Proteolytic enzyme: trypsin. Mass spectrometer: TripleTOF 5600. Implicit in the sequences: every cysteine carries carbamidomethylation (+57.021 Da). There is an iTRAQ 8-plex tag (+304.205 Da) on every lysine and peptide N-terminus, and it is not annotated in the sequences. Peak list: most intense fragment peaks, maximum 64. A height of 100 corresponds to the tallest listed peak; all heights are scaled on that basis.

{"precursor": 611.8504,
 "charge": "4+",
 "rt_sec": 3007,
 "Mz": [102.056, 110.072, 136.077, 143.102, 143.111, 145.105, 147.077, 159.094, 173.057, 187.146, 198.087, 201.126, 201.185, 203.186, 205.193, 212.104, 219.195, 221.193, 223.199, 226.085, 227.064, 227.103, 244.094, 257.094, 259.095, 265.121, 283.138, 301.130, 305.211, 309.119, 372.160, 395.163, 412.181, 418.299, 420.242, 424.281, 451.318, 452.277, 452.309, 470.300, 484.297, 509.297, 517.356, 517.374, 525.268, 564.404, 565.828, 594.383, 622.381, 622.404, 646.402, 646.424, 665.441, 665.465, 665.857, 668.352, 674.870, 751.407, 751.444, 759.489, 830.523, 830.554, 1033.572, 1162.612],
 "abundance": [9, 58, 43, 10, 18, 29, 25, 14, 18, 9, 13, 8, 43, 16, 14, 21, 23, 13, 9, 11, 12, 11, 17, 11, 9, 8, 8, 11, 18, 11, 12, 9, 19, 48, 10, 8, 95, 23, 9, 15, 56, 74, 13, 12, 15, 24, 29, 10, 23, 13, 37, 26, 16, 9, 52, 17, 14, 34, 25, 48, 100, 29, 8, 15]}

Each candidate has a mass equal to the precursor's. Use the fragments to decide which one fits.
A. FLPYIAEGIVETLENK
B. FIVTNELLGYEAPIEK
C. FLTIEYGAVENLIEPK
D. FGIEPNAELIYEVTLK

The answer is D, FGIEPNAELIYEVTLK. Matches among the b and y ions: 2 for A, 2 for B, 2 for C and 9 for D.

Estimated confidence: 99%
Matched peaks: {"y1": 451.318, "y2": 564.404, "y3": 665.441, "b1": 452.277, "b2": 509.297, "b3": 622.381, "b4": 751.444, "b7": 1033.572, "b8": 1162.612, "a1": 424.281, "a3": 594.383, "internal PNA": 283.138, "internal EPNA": 412.181, "internal PNAEL": 525.268, "imm(E)": 102.056, "imm(Y)": 136.077, "cleaved tag": 305.211}